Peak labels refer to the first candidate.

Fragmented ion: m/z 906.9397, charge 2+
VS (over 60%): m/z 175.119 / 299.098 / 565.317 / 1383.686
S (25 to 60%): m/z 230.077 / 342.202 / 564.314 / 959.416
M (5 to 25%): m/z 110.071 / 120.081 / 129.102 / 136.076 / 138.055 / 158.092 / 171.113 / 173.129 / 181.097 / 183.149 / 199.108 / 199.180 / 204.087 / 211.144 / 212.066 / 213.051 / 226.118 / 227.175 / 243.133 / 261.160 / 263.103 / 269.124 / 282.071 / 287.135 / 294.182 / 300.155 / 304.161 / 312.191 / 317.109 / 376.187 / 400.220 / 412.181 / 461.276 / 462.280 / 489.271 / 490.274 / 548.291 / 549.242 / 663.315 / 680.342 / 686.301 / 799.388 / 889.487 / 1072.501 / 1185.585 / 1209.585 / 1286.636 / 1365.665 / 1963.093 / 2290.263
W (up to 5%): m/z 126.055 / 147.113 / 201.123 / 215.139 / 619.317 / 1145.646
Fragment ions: 175.119 = y_1, 1383.686 = y_11, 299.098 = b_3-H2O, 230.077 = b_2, 959.416 = y_7, 317.109 = b_3, 1072.501 = y_8, 686.301 = y_5, 1185.585 = y_9, 294.182 = internal LPT-H2O, 183.149 = internal LP-CO, 1286.636 = y_10, 312.191 = internal LPT, 549.242 = y_4, 799.388 = y_6, 158.092 = y_1-NH3, 227.175 = internal LI, 412.181 = b_4-H2O, 199.180 = internal LI-CO, 181.097 = internal PT-H2O, 1365.665 = y_11-H2O, 212.066 = b_2-H2O, 199.108 = internal PT, 211.144 = internal LP, 171.113 = internal PT-CO, 110.071 = imm. H, 213.051 = b_2-NH3, 173.129 = internal SL-CO, 215.139 = internal TL, 201.123 = internal SL
Sequences that fit:
#1 NDSLPTLIC(cam)LHC(cam)VDR | 99%
Modified residues: carbamidomethylation on C9 and carbamidomethylation on C12
Calculated monoisotopic mass: 1811.8658 Da
Precursor mass error: -0.5 ppm
Matched intensity: 58%
Bond coverage: 11 of 14
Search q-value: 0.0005
Observed mass: 1811.865 Da

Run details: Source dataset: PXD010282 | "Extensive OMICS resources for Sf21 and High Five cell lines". Organisms in this study: Spodoptera frugiperda and Trichoplusia ni. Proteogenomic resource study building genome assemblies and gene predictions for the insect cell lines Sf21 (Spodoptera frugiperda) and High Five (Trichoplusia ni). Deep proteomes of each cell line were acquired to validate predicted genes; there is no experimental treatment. Conditions of this sample: strain: Sf21; material: cells; extract: tryptic peptides, high pH reversed-phase prefractionated; method: MaxQuant Andromeda peak list, HCD FTMS. Enzyme: trypsin. Where isotope peaks gave a fragment's charge, it was converted to its singly charged m/z.